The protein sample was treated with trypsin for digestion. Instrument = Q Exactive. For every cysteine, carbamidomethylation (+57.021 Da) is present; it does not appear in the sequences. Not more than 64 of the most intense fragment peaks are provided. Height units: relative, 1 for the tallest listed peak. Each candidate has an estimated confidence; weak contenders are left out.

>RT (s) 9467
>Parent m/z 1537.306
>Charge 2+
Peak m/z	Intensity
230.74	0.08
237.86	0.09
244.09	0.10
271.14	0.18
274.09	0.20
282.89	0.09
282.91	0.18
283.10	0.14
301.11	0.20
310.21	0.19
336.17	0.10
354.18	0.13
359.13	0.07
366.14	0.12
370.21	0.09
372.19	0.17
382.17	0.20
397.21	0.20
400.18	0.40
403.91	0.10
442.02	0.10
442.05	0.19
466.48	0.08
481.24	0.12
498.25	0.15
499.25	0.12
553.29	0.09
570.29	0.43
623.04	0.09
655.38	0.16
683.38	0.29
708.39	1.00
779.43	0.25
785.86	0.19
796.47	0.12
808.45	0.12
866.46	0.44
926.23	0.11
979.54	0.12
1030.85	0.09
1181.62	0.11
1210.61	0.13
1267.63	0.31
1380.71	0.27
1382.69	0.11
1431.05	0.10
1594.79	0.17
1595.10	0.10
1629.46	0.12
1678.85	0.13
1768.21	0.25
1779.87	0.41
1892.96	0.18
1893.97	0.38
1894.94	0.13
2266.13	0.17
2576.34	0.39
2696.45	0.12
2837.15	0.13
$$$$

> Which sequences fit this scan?
ENGVVPVIMEILGQDVLGCALSAPLTSYK [very high]

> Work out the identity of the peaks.
* 397.21 = y3 +SYK
* 498.25 = y4 +T
* 708.39 = y6 +PL
* 779.43 = y7 +A
* 866.46 = y8 +S
* 979.54 = y9 +L
* 1210.61 = y11 +CA
* 1267.63 = y12 +G
* 1380.71 = y13 +L
* 1779.87 = y17
* 1892.96 = y18 +L
* 2266.13 = y21 +MEI
* 244.09 = b2 +EN
* 301.11 = b3 +G
* 400.18 = b4 +V
* 499.25 = b5 +V
* 808.45 = b8 +PVI
* 1181.62 = b11 +MEI
* 1594.79 = b15
* 2576.34 = b25
* 283.10 = b3-H2O
* 382.17 = b4-H2O
* 481.24 = b5-H2O
* 372.19 = a4
* 271.14 = int NGV
* 310.21 = int PVI
* 370.21 = int NGVV
* 570.29 = int PVIME
* 683.38 = int PVIMEI
* 1893.97 = y18 isotope

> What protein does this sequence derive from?
Leucine--tRNA ligase, cytoplasmic (LARS1, A0A671UWT6), residues 352 to 380.